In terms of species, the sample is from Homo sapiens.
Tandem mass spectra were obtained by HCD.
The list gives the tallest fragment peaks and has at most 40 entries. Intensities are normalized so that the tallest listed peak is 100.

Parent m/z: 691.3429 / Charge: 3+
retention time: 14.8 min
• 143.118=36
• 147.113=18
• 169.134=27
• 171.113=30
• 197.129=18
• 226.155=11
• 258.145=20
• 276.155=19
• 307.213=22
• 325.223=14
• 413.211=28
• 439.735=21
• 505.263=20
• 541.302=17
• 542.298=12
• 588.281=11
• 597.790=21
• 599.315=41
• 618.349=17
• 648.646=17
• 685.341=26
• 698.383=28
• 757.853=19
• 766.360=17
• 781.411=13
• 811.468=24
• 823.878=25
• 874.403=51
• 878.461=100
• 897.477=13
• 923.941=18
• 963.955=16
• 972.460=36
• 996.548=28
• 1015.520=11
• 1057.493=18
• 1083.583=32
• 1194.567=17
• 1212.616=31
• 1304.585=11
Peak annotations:
y1 +K	147.113
y2 +E	276.155
y4 +TQ	505.263
y5 +L	618.349
y6 +Y	781.411
y7 +P	878.461
y7(2+)	439.735
y8 +H	1015.520
y9(2+) +C[Carbamidomethyl]	588.281
y10 +E	1304.585
y12(2+) +QV	766.360
y13(2+) +N[Deamidated]	823.878
y14(2+) +T	874.403
y15(2+) +V	923.941
y16(2+) +P	972.460
y16(3+)	648.646
b2 +KP	226.155
b3 +V	325.223
b5 +TN[Deamidated]	541.302
b8 +QVE	897.477
b9 +C[Carbamidomethyl]	1057.493
b10 +H	1194.567
b10(2+)	597.790
y2-H2O	258.145
y12-NH3(2+)	757.853
y16-NH3(2+)	963.955
b3-H2O	307.213
parent-H2O(3+)	685.341
int PV-CO	169.134
int PV	197.129
Match: KPVTN[Deamidated]QVEC[Carbamidomethyl]HPYLTQEK [0.95]
Mods: deamidation on N5 and carbamidomethylation on C9 | Formula: C90H142N24O30S | Calculated mass: 2071.0044 Da | Precursor mass error: +1.2 ppm | Backbone bonds with an ion: 14 of 16 | Precursor neutral mass: 2071.007 Da